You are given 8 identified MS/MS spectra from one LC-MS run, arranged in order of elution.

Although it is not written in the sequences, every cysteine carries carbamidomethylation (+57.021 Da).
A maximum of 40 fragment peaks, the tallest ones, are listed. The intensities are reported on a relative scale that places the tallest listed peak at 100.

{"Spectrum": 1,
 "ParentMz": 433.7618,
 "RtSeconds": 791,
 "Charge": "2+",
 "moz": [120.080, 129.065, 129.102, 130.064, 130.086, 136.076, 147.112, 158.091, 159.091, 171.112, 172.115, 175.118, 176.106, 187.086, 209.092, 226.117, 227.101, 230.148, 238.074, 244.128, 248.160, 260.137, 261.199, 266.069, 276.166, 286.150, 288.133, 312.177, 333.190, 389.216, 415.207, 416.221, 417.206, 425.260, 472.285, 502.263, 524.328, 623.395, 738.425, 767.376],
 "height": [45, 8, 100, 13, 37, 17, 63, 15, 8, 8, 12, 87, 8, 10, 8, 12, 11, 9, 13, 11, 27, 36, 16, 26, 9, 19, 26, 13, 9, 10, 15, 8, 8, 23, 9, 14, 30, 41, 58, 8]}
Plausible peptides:
* KDVVIHR	99%
Peak identities: 175.118 y1; 738.425 y6; 623.395 y5; 524.328 y4; 425.260 y3; 158.091 y1-NH3; 312.177 y2; 226.117 b2-H2O; 227.101 b2-NH3; 244.128 b2

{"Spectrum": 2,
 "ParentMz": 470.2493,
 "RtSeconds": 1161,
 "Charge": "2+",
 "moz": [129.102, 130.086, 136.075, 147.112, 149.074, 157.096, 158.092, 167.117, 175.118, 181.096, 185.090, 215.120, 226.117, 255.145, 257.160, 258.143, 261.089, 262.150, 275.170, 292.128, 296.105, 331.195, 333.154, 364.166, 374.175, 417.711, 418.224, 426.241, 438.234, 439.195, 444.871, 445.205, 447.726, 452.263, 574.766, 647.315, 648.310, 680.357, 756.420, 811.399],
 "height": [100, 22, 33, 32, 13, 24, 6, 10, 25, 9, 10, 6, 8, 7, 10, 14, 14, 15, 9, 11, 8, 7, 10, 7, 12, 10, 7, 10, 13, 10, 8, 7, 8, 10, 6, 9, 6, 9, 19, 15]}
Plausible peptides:
* KMEIYQK	99%
Peak identities: 129.102 y1-H2O; 136.075 immonium Y; 147.112 y1; 130.086 y1-NH3; 811.399 y6; 258.143 y2-NH3; 438.234 y3; 374.175 int. MEI; 257.160 y2-H2O; 680.357 y5; 275.170 y2; 647.315 b5-H2O; 648.310 b5-NH3

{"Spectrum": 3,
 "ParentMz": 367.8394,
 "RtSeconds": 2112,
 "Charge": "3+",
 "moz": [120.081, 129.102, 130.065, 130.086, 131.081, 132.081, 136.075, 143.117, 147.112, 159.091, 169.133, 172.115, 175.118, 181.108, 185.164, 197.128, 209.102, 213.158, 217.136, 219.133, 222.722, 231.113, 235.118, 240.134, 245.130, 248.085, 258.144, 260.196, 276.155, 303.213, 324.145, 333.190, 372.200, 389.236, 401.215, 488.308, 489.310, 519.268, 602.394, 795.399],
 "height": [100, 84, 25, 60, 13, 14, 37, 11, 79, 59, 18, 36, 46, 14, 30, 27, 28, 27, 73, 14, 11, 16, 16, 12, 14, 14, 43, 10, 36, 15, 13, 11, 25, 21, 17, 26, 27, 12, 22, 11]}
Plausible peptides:
* ASGTEHWWK	90%
Peak identities: 129.102 y1-H2O; 147.112 y1; 130.086 y1-NH3; 159.091 immonium W; 131.081 a2; 519.268 y3; 333.190 y2

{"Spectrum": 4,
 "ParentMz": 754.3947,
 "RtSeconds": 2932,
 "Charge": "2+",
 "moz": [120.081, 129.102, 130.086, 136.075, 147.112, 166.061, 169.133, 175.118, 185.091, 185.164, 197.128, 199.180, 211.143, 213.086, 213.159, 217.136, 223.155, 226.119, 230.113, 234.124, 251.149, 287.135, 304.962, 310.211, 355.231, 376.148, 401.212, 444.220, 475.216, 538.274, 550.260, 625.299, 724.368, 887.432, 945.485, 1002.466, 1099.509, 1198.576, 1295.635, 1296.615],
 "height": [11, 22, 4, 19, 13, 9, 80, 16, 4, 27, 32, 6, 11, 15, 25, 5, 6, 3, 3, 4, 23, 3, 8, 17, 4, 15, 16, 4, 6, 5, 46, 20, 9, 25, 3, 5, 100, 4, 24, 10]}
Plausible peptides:
* VLPVPDYVSHPER	99%
Peak identities: 1099.509 y9; 169.133 int. PV-CO; 550.260 y9^2; 197.128 int. PV; 185.164 a2; 213.159 b2; 887.432 y7; 1295.635 y11; 625.299 y5; 136.075 immonium Y; 310.211 b3; 401.212 y3; 175.118 y1; 376.148 int. PDY; 213.086 int. PD; 211.143 int. LP; 724.368 y6; 475.216 int. VPDY; 1002.466 y8; 538.274 y4; 185.091 int. PD-CO; 1198.576 y10; 444.220 y7^2; 287.135 y2-NH3

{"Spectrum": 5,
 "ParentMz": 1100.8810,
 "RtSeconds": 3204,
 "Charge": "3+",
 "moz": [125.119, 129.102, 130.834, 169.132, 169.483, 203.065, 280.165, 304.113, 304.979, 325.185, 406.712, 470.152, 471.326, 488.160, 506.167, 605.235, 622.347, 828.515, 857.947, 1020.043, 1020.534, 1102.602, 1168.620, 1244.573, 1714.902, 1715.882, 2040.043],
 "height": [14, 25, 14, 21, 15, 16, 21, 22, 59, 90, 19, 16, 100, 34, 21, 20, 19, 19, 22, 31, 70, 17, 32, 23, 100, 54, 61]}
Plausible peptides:
* SDSSEVSATTPSLPVQPQSTQASLQTSDPVKK	90%
Peak identities: 471.326 y4; 325.185 int. PVQ; 488.160 b5-H2O; 1168.620 y22^2; 1020.043 y19^2; 129.102 y1-H2O; 857.947 y16^2; 304.113 int. SSE; 506.167 b5; 605.235 b6; 1102.602 y10; 203.065 b2

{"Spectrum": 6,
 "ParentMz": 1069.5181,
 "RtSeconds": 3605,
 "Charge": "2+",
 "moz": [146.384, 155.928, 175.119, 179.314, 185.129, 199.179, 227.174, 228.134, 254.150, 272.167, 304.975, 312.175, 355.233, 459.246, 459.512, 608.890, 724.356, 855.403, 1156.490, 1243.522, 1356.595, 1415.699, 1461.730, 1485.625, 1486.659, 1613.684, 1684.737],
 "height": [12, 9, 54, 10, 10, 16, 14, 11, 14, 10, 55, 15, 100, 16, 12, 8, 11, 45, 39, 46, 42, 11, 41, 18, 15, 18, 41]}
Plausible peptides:
* ILQVAQELSGEDMHQFHR	99%
Peak identities: 355.233 b3; 175.119 y1; 1243.522 y10; 855.403 y6; 1356.595 y11; 1684.737 y14; 1156.490 y9; 1613.684 y13; 1485.625 y12; 459.246 y3; 199.179 a2; 312.175 y2; 227.174 b2; 724.356 y5; 228.134 int. QV

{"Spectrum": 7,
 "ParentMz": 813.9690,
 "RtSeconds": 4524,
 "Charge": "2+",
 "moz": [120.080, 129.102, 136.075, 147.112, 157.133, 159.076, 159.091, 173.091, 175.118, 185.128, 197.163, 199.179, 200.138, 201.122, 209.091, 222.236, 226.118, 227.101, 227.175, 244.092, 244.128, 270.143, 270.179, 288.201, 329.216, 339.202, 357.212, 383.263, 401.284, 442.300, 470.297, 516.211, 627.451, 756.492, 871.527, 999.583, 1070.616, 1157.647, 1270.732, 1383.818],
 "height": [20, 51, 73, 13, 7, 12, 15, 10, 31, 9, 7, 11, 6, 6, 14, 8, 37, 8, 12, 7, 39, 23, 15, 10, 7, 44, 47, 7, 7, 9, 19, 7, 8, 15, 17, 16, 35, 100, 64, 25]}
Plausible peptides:
* DKLLSAQDEILLLR	99%
Peak identities: 1157.647 y10; 1270.732 y11; 357.212 b3; 339.202 b3-H2O; 244.128 b2; 226.118 b2-H2O; 1070.616 y9; 175.118 y1; 1383.818 y12; 470.297 b4; 871.527 y7; 999.583 y8; 756.492 y6; 159.076 int. SA; 227.175 int. LL; 199.179 int. LL-CO; 288.201 y2; 442.300 a4; 227.101 b2-NH3; 627.451 y5; 329.216 a3; 244.092 int. QD; 401.284 y3; 201.122 int. LS

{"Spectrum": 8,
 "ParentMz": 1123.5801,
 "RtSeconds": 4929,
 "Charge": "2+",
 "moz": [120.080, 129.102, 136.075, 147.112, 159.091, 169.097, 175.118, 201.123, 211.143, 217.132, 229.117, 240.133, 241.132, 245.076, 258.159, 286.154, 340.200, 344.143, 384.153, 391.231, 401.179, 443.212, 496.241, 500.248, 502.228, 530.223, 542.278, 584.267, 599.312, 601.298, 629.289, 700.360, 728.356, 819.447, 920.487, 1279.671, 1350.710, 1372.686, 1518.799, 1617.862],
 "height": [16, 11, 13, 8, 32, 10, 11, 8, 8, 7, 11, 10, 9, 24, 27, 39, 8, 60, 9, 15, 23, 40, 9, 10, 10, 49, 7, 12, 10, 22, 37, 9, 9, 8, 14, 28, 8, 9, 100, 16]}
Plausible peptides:
* WVDEVVPAAPYVTTLETLDK	99%
Peak identities: 1518.799 y14; 344.143 int. VDE; 530.223 b4; 443.212 int. VDEV; 286.154 b2; 629.289 b5; 159.091 immonium W; 1279.671 y11; 258.159 a2; 245.076 int. DE; 401.179 b3; 601.298 a5; 1617.862 y15; 920.487 y8; 136.075 immonium Y; 229.117 int. EV; 129.102 y1-H2O; 240.133 int. PAA; 500.248 int. PAAPY; 502.228 a4; 169.097 int. PA; 599.312 int. PAAPYV; 728.356 b6; 700.360 a6; 201.123 int. VT; 1350.710 y12; 147.112 y1; 819.447 y7

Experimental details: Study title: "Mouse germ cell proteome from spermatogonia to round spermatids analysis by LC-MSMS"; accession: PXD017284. Organism of origin: Mus musculus. Enzyme used for proteolysis: trypsin. Instrument: Q Exactive HF, HCD.